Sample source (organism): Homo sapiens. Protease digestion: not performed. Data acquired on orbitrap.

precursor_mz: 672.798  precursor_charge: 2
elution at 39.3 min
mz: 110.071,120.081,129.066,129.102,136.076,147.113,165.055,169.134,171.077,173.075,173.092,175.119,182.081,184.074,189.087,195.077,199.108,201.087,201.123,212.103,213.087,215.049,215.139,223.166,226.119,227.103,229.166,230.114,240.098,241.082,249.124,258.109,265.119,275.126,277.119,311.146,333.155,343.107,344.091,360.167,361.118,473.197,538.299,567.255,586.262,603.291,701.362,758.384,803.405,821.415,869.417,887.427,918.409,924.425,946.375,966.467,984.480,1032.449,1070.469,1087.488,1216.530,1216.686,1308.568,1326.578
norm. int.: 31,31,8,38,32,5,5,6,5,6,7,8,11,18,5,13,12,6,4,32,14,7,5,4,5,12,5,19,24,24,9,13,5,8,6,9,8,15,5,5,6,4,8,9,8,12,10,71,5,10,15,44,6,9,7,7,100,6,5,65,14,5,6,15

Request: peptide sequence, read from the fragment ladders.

Precursor m/z 672.798 at 2+ works out to 1343.581 Da neutral mass.

y series, C-terminal residue first, counted from water plus a proton (19.018):
y1 182.081: +163.063 = Y
y 538.299: +356.218 = a gap that this step does not resolve
y 701.362: +163.063 = Y
y 758.384: +57.022 = G
y 887.427: +129.043 = E
y 984.480: +97.053 = P
y 1087.488: +103.008 = C
y 1216.530: +129.042 = E
Remaining mass between the last y ion and MH+: 128.06 = Q

Take a proton (1.007) as the start and read the b series from the N-terminus:
b2 258.109: +257.102 = a gap that could be A + W, or E + Q
b3 361.118: +103.009 = C

These singly charged ions give only part of the sequence: QECPEGY<gap 356.218>Y.

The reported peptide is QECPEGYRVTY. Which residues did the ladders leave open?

The gap of 356.218 is RVT, calculated 356.217.
The whole peptide comes to 1343.582 Da, against 1343.581 measured.

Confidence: 0.99
Explained peaks:
m/z 136.076: Y immonium
m/z 182.081: y1
m/z 199.108: internal PE-CO
m/z 201.123: internal VT
m/z 227.103: internal PE
m/z 230.114: a2
m/z 240.098: b2-H2O
m/z 241.082: b2-NH3
m/z 258.109: b2
m/z 265.119: y2-H2O
m/z 343.107: b3-H2O
m/z 344.091: b3-NH3
m/z 361.118: b3
m/z 473.197: b8-H2O^2+
m/z 538.299: y4
m/z 603.291: internal PEGYR
m/z 701.362: y5
m/z 758.384: y6
m/z 869.417: y7-H2O
m/z 887.427: y7
m/z 946.375: b8-NH3
m/z 966.467: y8-H2O
m/z 984.480: y8
m/z 1070.469: y9-NH3
m/z 1087.488: y9
m/z 1216.530: y10